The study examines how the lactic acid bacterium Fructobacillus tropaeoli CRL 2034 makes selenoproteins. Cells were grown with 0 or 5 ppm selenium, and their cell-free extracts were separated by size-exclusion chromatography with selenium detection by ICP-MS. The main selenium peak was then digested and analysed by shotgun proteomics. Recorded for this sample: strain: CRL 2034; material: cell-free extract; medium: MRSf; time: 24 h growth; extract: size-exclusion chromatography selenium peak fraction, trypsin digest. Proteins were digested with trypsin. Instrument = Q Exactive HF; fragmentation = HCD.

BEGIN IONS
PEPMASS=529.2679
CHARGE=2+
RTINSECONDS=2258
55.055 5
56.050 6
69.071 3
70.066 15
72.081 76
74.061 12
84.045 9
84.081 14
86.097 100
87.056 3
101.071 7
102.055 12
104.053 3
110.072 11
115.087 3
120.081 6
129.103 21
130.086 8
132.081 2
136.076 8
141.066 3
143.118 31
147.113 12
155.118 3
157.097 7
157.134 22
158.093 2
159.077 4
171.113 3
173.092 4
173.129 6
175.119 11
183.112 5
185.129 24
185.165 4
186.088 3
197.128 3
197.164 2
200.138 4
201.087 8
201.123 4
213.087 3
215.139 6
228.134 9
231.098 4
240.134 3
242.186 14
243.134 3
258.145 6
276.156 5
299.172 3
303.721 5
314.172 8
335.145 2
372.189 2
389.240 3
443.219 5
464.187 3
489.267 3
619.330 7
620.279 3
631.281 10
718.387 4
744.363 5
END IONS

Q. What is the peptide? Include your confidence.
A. IAELGMMHR (confidence 99%)

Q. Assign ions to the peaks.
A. 86.097 (imm(L/I)) | 185.129 (b2) | 157.134 (a2) | 102.055 (imm(E)) | 175.119 (y1) | 110.072 (imm(H)) | 631.281 (y5) | 84.045 (imm(E-H2O)) | 314.172 (b3) | 744.363 (y6) | 443.219 (y3) | 104.053 (imm(M)) | 158.093 (y1-NH3)

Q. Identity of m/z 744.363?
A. m/z 744.363 is y6: the last 6 residues (LGMMHR), charge 1+.